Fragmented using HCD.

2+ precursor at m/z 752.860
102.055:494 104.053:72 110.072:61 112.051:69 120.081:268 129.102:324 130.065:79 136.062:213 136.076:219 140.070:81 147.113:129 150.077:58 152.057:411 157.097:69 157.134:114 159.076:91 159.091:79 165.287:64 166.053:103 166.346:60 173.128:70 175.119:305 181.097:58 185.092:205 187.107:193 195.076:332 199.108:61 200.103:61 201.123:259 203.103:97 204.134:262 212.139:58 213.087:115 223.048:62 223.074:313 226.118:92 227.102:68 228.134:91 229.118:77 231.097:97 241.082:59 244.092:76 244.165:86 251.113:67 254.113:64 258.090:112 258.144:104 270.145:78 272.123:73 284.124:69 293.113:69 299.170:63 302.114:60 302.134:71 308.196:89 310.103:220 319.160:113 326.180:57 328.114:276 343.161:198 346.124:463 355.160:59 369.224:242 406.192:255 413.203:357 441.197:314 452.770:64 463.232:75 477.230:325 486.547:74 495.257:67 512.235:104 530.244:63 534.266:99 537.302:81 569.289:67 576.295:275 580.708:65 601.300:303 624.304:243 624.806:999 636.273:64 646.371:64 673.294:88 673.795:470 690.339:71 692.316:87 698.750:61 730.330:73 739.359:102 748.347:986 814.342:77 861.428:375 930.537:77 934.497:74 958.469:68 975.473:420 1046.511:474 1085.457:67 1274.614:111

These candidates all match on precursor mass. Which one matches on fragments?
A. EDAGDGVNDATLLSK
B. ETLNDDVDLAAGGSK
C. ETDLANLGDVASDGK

Choose C, ETDLANLGDVASDGK.

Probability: 99%
Ions assigned: y1 at 147.113 | y2 at 204.134 | y3 at 319.160 | y4 at 406.192 | y5 at 477.230 | y6 at 576.295 | y8 at 748.347 | y9 at 861.428 | y10 at 975.473 | y11 at 1046.511 | y13 at 1274.614 | b2 at 231.097 | b3 at 346.124 | b5 at 530.244 | y1-H2O at 129.102 | y2-NH3 at 187.107 | y3-NH3 at 302.134 | y8-H2O at 730.330 | b2-H2O at 213.087 | b3-H2O at 328.114 | b4-H2O at 441.197 | b5-H2O at 512.235 | b7-H2O at 739.359 | a1 at 102.055 | a2 at 203.103 | internal VAS at 258.144 | internal GDV at 272.123 | internal LAN at 299.170 | internal GDVA at 343.161